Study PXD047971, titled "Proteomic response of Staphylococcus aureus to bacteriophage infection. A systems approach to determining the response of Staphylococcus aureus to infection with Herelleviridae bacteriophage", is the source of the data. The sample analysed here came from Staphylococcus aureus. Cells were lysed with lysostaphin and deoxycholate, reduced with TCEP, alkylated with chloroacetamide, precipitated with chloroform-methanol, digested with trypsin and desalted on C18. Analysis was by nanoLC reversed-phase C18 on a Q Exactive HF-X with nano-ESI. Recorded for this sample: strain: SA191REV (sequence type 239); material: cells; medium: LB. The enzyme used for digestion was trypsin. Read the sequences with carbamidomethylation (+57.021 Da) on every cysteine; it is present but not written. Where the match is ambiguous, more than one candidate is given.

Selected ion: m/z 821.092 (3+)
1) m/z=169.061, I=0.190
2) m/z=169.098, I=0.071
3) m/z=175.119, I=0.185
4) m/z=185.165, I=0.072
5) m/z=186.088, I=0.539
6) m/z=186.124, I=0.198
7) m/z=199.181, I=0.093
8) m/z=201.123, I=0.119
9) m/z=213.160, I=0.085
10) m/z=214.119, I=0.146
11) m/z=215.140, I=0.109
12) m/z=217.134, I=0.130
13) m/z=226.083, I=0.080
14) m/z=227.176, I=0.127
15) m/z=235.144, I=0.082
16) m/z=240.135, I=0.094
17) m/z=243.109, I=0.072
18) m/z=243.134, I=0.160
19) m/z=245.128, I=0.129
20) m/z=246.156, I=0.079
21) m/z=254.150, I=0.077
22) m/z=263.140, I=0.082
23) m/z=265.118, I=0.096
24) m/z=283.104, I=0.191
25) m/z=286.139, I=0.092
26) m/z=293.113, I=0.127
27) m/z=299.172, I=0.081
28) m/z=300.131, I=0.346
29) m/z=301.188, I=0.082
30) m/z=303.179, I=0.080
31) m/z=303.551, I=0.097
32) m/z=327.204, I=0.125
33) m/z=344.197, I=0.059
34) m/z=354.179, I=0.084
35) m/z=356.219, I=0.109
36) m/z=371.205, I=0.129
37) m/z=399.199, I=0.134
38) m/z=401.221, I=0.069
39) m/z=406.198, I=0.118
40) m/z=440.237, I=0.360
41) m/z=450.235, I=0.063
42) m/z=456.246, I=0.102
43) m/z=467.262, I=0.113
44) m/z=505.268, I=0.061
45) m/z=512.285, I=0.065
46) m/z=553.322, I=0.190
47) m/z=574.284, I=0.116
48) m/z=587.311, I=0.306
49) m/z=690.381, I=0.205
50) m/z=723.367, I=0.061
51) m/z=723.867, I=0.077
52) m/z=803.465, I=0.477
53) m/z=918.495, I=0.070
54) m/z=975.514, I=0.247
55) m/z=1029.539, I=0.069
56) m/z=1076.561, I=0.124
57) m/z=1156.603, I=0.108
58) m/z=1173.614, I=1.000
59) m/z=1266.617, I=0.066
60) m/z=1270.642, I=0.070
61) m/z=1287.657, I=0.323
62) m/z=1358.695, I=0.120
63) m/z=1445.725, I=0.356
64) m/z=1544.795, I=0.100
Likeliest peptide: GQNVLLEYVSANPTGDLHIGHAR [99%]
Mods: none | Molecular formula: C107H169N33O34 | Protein match: Arginine--tRNA ligase (argS, Q932F6) | Residues the ladder does not order: G1-Q2, L6-Y8, G20-H21
Fragment assignments:
- b2-NH3, 169.061
- y1, 175.119
- int(VL-CO), 185.165
- b2, 186.088
- int(NV-CO), 186.124
- int(LL-CO), 199.181
- int(VL), 213.160
- int(NV), 214.119
- int(LE-CO), 215.140
- int(LL), 227.176
- int(YV-CO), 235.144
- int(QN), 243.109
- int(LE), 243.134
- y2, 246.156
- int(YV), 263.140
- int(EY-CO), 265.118
- b3-NH3, 283.104
- int(GDL), 286.139
- int(EY), 293.113
- b3, 300.131
- int(NVL), 327.204
- int(LLE), 356.219
- a4, 371.205
- b4, 399.199
- int(LEY), 406.198
- y4, 440.237
- int(LEYV), 505.268
- b5, 512.285
- y5, 553.322
- y11 2+, 587.311
- y6, 690.381
- y14 2+, 723.367
- y14 2+ M+1, 723.867
- y7, 803.465
- y8, 918.495
- y9, 975.514
- y10, 1076.561
- b11-H2O, 1156.603
- y11, 1173.614
- b12-H2O, 1270.642
- y12, 1287.657
- y13, 1358.695
- y14, 1445.725
- y15, 1544.795